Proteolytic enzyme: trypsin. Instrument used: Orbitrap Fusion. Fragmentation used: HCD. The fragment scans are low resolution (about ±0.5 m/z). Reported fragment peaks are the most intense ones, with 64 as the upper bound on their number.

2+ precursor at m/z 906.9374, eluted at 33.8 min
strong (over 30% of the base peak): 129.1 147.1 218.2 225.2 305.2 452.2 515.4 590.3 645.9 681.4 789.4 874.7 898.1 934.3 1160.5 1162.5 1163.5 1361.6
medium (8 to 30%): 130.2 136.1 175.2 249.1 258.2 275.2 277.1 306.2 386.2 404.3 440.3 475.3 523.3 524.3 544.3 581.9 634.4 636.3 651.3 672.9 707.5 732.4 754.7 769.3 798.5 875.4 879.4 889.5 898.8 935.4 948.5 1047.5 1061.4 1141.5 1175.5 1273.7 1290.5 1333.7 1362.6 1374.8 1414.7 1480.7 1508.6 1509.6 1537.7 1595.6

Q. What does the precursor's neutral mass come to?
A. Taking the proton mass 1.00728 off the m/z and then multiplying by 2 gives 1811.860 Da.

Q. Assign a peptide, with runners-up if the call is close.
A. SHYRQFDLDQAFSAK (near certain)

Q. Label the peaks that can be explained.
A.
- b10²⁺, 645.9
- b11²⁺, 681.4
- b9, 1162.5
- precursor-H2O²⁺, 898.1
- b7, 934.3
- y3, 305.2
- y1, 147.1
- y4, 452.2
- b11, 1361.6
- y2, 218.2
- b9+i, 1163.5
- y1-H2O, 129.1
- b2, 225.2
- y5, 523.3
- y8, 879.4
- y6, 651.3
- b12, 1508.6
- b9²⁺, 581.9
- b10, 1290.5
- b13²⁺, 798.5
- immonium Y, 136.1
- b7+i, 935.4
- b12+i, 1509.6
- b8, 1047.5
- a12, 1480.7
- y5+i, 524.3
- y6-NH3, 634.4
- b11+i, 1362.6
- b4, 544.3
- y10, 1141.5
- b13, 1595.6
- y8²⁺, 440.3

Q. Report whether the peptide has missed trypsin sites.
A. 1, on the C-terminal side of R4.

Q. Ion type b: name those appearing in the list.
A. b2, b4, b7, b8, b9, b10, b11, b12 and b13.

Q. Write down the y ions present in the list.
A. y1, y2, y3, y4, y5, y6, y8 and y10.